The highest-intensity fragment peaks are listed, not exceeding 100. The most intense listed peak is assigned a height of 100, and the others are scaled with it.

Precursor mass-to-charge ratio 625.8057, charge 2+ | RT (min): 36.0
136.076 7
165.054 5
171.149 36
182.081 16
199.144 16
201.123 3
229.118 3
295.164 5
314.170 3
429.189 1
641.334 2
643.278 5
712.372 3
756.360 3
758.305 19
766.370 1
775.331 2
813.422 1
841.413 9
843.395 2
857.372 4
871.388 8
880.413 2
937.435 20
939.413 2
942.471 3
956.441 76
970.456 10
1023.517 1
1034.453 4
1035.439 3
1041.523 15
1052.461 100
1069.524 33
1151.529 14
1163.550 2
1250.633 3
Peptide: VVDGNRAEDLY
Confidence in the match: 99%
Not ruled out: none found
Modified residues: none
Elemental formula: C53H83N15O20
Monoisotopic mass: 1249.5939 Da
Precursor error: +2.4 ppm
Share of listed intensity explained: 84%
Cleavages seen: 10 of 10
Species: Homo sapiens
Measured neutral mass: 1249.597 Da
Order not fixed by the main ion series: none
Ion assignments: immonium Y = 136.076, a2 = 171.149, y1 = 182.081, b2 = 199.144, internal DL-CO = 201.123, internal DL = 229.118, y2 = 295.164, b3 = 314.170, b6 = 641.334, b7 = 712.372, y6 = 766.370, a8 = 813.422, b8 = 841.413, y7 = 880.413, y8 = 937.435, b9-NH3 = 939.413, b9 = 956.441, y9-H2O = 1034.453, y9-NH3 = 1035.439, a10 = 1041.523, y9 = 1052.461, b10 = 1069.524, y10 = 1151.529

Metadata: Source organism: Homo sapiens. Sample details: strain: C8166; material: T cell line cells; treatment: HIV-1 IIIB infection; extract: HLA class I-bound peptides (W6/32 immunoprecipitation). The peptides were measured without protease digestion. Acquisition was done on Orbitrap Fusion Lumos.